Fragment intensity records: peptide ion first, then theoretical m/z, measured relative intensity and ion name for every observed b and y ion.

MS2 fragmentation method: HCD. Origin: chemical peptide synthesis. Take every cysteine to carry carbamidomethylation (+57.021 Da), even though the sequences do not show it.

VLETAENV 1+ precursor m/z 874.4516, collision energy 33
- 118.086 (4) y1
- 213.160 (100) b2
- 232.129 (36) y2
- 342.202 (39) b3
- 443.250 (19) b4
- 514.287 (21) b5
- 643.330 (11) b6
- 757.373 (6) b7

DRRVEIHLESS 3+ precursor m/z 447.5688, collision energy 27
- 106.050 (19) y1
- 193.082 (31) y2
- 322.124 (2) y3
- 328.677 (2) b5^2
- 385.219 (2) b6^2
- 453.749 (100) b7^2
- 510.291 (42) b8^2
- 574.812 (82) b9^2
- 618.328 (15) b10^2

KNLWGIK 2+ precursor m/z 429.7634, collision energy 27
- 147.113 (39) y1
- 243.145 (4) b2
- 260.197 (5) y2
- 317.218 (20) y3
- 356.229 (4) b3
- 503.298 (24) y4
- 542.309 (3) b4
- 599.330 (14) b5
- 616.382 (31) y5
- 712.414 (16) b6
- 730.425 (100) y6

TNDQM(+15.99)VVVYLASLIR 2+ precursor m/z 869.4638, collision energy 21
- 175.119 (20) y1
- 216.098 (12) b2
- 288.203 (16) y2
- 331.125 (8) b3
- 401.287 (13) y3
- 459.183 (21) b4
- 488.319 (39) y4
- 517.324 (2) y9^2
- 559.356 (42) y5
- 606.219 (29) b5
- 640.376 (2) y11^2
- 672.440 (39) y6
- 704.405 (19) y12^2
- 705.287 (44) b6
- 761.919 (22) y13^2
- 804.356 (35) b7
- 818.940 (3) y14^2
- 835.504 (100) y7
- 903.424 (39) b8
- 934.572 (86) y8
- 1033.641 (89) y9
- 1066.487 (16) b9
- 1132.709 (38) y10
- 1179.571 (15) b10
- 1250.609 (15) b11
- 1279.744 (23) y11
- 1337.641 (3) b12
- 1407.803 (5) y12
- 1450.725 (2) b13
- 1522.830 (10) y13
- 1563.809 (4) b14

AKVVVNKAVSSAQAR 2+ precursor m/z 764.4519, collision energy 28
- 175.119 (8) y1
- 200.139 (33) b2
- 246.156 (3) y2
- 299.208 (25) b3
- 374.215 (3) y3
- 398.276 (39) b4
- 445.252 (5) y4
- 497.345 (33) b5
- 516.283 (4) y10^2
- 532.284 (9) y5
- 565.817 (9) y11^2
- 611.388 (13) b6
- 615.352 (54) y12^2
- 619.316 (48) y6
- 664.886 (65) y13^2
- 718.384 (41) y7
- 728.933 (12) y14^2
- 739.482 (29) b7
- 789.421 (100) y8
- 810.520 (17) b8
- 909.588 (18) b9
- 917.516 (42) y9
- 996.620 (5) b10
- 1031.559 (93) y10
- 1083.652 (3) b11
- 1130.628 (74) y11
- 1229.696 (29) y12
- 1328.765 (11) y13

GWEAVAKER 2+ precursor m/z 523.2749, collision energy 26
- 175.119 (11) y1
- 244.108 (99) b2
- 304.162 (7) y2
- 337.203 (15) y6^2
- 373.151 (33) b3
- 401.725 (44) y7^2
- 432.257 (18) y3
- 444.188 (29) b4
- 494.764 (10) y8^2
- 503.294 (69) y4
- 543.256 (10) b5
- 602.362 (48) y5
- 614.293 (4) b6
- 673.399 (80) y6
- 802.442 (100) y7
- 871.431 (5) b8

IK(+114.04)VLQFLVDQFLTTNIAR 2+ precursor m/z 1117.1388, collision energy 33
- 175.119 (20) y1
- 246.156 (11) y2
- 356.229 (30) b2
- 359.240 (6) y3
- 455.298 (64) b3
- 473.283 (8) y4
- 568.382 (17) b4
- 574.331 (16) y5
- 675.378 (35) y6
- 696.440 (10) b5
- 788.462 (24) y7
- 843.509 (21) b6
- 935.531 (26) y8
- 956.593 (12) b7
- 1055.661 (9) b8
- 1063.589 (87) y9
- 1178.616 (88) y10
- 1277.685 (82) y11
- 1390.769 (93) y12
- 1537.837 (100) y13
- 1665.896 (47) y14
- 1778.980 (55) y15
- 1878.048 (33) y16

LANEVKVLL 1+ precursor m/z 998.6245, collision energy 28
- 299.171 (5) b3
- 428.214 (31) b4
- 472.349 (24) y4
- 527.282 (39) b5
- 571.418 (6) y5
- 655.377 (14) b6
- 754.446 (100) b7
- 867.530 (63) b8
- 885.540 (2) y8

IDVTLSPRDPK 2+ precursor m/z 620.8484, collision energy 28
- 147.113 (5) y1
- 229.118 (10) b2
- 244.166 (100) y2
- 328.187 (4) b3
- 429.234 (5) b4
- 457.259 (4) y8^2
- 506.793 (10) y9^2
- 542.318 (2) b5
- 564.306 (5) y10^2
- 612.346 (12) y5
- 699.378 (19) y6
- 812.462 (12) y7
- 913.510 (14) y8
- 997.531 (94) b9
- 1012.579 (5) y9
- 1127.605 (3) y10

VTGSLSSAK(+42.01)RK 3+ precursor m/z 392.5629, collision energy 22
- 201.123 (9) b2
- 359.714 (2) y6^2
- 416.256 (3) y7^2
- 459.772 (4) y8^2
- 488.283 (88) y9^2
- 538.807 (100) y10^2
- 631.389 (3) y5
- 718.421 (4) y6

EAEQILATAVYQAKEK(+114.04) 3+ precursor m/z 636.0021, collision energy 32
- 201.087 (10) b2
- 261.156 (18) y1
- 330.130 (5) b3
- 359.198 (3) y5^2
- 390.198 (10) y2
- 440.730 (11) y6^2
- 458.188 (9) b4
- 490.264 (2) y7^2
- 518.293 (39) y3
- 571.272 (15) b5
- 576.306 (4) y9^2
- 589.330 (76) y4
- 611.825 (3) y10^2
- 668.367 (4) y11^2
- 684.356 (10) b6
- 717.389 (42) y5
- 724.909 (4) y12^2
- 755.393 (10) b7
- 823.425 (8) b15^2
- 856.441 (7) b8
- 880.452 (100) y6
- 927.478 (6) b9
- 979.521 (29) y7
- 1026.547 (3) b10
- 1050.558 (16) y8
- 1151.605 (11) y9
- 1222.643 (9) y10
- 1335.727 (3) y11

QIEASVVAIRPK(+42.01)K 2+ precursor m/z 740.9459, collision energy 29
- 147.113 (3) y1
- 242.150 (26) b2
- 371.193 (20) b3
- 414.271 (23) y3
- 442.230 (11) b4
- 520.335 (6) y9^2
- 529.262 (6) b5
- 555.853 (8) y10^2
- 570.372 (29) y4
- 620.375 (22) y11^2
- 667.893 (8) b12^2
- 676.917 (8) y12^2
- 683.456 (25) y5
- 727.398 (3) b7
- 754.493 (68) y6
- 853.562 (100) y7
- 952.630 (32) y8
- 1039.662 (58) y9
- 1067.621 (12) b10
- 1110.699 (44) y10
- 1239.742 (76) y11
- 1352.826 (2) y12